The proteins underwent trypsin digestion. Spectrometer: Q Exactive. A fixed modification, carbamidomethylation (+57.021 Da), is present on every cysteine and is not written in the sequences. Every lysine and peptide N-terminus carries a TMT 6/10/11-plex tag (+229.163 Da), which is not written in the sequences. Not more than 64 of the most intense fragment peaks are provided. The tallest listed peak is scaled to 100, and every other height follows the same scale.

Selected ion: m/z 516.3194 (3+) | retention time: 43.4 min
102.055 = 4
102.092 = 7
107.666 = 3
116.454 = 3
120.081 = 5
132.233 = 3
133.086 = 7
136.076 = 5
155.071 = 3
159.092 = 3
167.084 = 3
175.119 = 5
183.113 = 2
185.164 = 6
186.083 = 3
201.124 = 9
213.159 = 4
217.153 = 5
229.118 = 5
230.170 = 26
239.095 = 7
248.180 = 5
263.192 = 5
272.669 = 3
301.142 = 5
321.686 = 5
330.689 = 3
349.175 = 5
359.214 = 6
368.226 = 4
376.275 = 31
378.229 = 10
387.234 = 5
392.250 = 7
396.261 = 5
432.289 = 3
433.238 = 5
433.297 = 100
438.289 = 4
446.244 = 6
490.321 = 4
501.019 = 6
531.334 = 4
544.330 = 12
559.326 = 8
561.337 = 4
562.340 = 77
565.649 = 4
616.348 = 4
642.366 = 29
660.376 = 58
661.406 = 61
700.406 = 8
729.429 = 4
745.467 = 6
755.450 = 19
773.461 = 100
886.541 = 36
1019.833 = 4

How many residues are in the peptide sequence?
The peptide has 10 residues.

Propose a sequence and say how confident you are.
ESLTLIVEGK
Est. probability: 99%
Close rivals: none

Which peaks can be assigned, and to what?
102.055: imm E, 183.113: internal SL-18, 185.164: internal IV-28, 201.124: internal SL, 213.159: internal IV, 217.153: y2(2+), 229.118: internal VE, 230.170: whole tag, 272.669: y3-18(2+), 359.214: b1, 376.275: y1, 433.297: y2, 446.244: b2, 531.334: a3, 544.330: y3-18, 559.326: b3, 562.340: y3, 642.366: b4-18, 660.376: b4, 661.406: y4, 745.467: a5, 755.450: b5-18, 773.461: b5, 886.541: b6